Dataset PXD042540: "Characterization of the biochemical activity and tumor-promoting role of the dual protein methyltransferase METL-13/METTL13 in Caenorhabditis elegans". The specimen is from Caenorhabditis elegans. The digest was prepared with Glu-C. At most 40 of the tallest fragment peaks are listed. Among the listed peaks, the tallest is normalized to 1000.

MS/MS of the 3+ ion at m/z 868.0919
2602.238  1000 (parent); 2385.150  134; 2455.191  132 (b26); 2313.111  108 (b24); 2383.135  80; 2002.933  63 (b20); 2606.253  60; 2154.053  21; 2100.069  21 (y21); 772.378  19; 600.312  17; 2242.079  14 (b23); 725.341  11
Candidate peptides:
1. GADGSDEPKAKRTVFAEDGAPAAAAAE - 60%
Neutral mass: 2601.254 Da